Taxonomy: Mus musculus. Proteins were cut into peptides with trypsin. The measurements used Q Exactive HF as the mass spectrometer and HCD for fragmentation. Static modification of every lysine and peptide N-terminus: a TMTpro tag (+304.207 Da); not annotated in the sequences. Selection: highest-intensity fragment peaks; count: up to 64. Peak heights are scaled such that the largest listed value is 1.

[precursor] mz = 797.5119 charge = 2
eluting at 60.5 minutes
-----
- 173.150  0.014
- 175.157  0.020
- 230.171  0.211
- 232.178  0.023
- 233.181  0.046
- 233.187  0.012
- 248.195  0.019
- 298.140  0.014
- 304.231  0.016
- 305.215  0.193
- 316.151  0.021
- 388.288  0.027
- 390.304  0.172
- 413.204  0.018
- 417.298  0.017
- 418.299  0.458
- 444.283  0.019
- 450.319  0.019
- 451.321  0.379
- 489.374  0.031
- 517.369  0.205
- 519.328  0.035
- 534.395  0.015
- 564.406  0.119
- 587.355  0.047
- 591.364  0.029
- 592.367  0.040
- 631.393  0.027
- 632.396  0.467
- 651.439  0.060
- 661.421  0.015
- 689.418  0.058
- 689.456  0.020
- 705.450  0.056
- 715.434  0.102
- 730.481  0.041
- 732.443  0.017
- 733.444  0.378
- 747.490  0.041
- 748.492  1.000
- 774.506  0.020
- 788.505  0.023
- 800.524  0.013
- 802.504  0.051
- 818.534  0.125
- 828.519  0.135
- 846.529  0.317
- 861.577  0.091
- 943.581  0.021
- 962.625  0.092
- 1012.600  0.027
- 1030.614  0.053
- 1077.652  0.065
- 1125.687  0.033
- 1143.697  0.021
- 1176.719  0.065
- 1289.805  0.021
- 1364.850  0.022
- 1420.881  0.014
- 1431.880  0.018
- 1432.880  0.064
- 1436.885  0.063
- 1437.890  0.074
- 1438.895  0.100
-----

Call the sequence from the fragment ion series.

The 2+ precursor at m/z 797.5119 corresponds to a neutral mass of 1593.009 Da.

y ions in order from the C-terminus, measured from water plus a proton (19.018):
y1 451.321: +432.303 = K(+304.21)
y2 564.406: +113.085 = L/I
y3 651.439: +87.033 = S
y4 748.492: +97.053 = P
y5 861.577: +113.085 = L/I
y6 962.625: +101.048 = T
y7 1077.652: +115.027 = D
y8 1176.719: +99.067 = V
The last y ion falls 417.30 short of MH+, which corresponds to L/I with the terminal +304.21

b ladder as read from the N-terminus, with a proton (1.007) as the base:
b1 418.299: +417.292 = L/I with the terminal +304.21
b2 517.369: +99.070 = V
b3 632.396: +115.027 = D
b4 733.444: +101.048 = T
b5 846.529: +113.085 = L/I
b6 943.581: +97.052 = P
b7 1030.614: +87.033 = S
b8 1143.697: +113.083 = L/I
The whole peptide (MH+ - H2O) lies 432.31 above the last b ion, matching K(+304.21)

It matches LVDTLPSIK, which is 1593.000 Da by calculation. The masses do not tell L from I, so that choice is not read from the ladders.

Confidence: secure
Labelled peaks:
internal VDT-H2O 298.140
whole tag 305.215
internal VDT 316.151
a1 390.304
b1 418.299
y1 451.321
a2 489.374
b2 517.369
y2 564.406
b3 632.396
y3 651.439
a4 705.450
b4-H2O 715.434
y4-H2O 730.481
b4 733.444
y4 748.492
p-H2O^2+ 788.505
a5 818.534
b5-H2O 828.519
b5 846.529
y5 861.577
b6 943.581
y6 962.625
b7-H2O 1012.600
b7 1030.614
y7 1077.652
b8-H2O 1125.687
b8 1143.697
y8 1176.719